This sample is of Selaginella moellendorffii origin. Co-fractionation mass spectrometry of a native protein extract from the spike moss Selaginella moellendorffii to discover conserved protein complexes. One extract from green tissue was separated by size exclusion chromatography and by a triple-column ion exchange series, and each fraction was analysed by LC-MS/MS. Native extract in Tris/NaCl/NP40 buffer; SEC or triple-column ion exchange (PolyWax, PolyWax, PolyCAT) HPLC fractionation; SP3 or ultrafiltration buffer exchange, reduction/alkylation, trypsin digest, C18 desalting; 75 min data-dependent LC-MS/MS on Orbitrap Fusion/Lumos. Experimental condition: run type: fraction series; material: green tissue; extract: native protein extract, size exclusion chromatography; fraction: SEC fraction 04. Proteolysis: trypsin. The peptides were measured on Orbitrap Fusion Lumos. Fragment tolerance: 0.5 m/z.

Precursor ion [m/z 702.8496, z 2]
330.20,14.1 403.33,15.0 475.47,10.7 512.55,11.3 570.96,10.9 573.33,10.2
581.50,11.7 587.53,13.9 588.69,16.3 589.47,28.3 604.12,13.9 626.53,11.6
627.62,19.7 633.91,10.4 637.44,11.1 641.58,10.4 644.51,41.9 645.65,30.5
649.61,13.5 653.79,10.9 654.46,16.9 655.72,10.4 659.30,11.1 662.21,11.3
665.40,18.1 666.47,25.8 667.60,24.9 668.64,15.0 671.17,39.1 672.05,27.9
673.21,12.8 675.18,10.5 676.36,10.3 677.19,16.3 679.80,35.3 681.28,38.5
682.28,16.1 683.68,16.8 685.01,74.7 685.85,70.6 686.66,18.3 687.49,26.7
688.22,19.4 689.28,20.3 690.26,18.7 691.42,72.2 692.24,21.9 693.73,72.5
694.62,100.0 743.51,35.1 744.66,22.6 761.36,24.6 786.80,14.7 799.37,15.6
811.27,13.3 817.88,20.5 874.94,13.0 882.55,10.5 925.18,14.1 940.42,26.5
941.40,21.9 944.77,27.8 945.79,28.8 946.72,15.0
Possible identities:
1. EM[Oxidation]ALSNVGALNNR - 90%
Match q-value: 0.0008
Order not shown by the fragments: E1-L4, S5-N6, A9-L10, N11-R13
Interpreted peaks:
mz,ion
330.20,b3-H2O
403.33,y3
587.53,y5
644.51,y6
693.73,precursor-H2O++
743.51,y7
761.36,b7
944.77,y9